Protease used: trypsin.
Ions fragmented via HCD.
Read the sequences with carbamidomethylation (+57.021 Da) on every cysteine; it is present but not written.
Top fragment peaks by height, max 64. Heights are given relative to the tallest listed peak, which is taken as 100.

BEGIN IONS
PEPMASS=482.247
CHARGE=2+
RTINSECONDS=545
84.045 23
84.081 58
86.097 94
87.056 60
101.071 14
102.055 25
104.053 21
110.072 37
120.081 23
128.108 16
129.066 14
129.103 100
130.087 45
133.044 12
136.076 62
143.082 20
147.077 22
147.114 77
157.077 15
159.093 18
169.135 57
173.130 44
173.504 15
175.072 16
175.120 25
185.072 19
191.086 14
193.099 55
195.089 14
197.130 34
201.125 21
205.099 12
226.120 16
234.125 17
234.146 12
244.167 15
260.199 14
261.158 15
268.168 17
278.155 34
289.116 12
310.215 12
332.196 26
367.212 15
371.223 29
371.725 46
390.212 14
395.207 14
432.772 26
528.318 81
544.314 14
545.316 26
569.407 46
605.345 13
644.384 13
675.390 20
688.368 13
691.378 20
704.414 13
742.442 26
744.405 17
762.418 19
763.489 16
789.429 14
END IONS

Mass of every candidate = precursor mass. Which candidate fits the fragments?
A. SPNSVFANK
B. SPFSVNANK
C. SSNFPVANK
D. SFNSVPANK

C, sequence SSNFPVANK. Matched b and y ions per candidate: 4 for A, 4 for B, 8 for C and 4 for D.

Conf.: 0.90
Peak labels: 129.10 -> y1-H2O, 528.32 -> y5, 147.11 -> y1, 87.06 -> Imm-N, 84.08 -> Imm-K-NH3, 130.09 -> y1-NH3, 332.20 -> y3, 120.08 -> Imm-F, 147.08 -> a2, 675.39 -> y6, 175.07 -> b2, 261.16 -> y2, 789.43 -> y7, 289.12 -> b3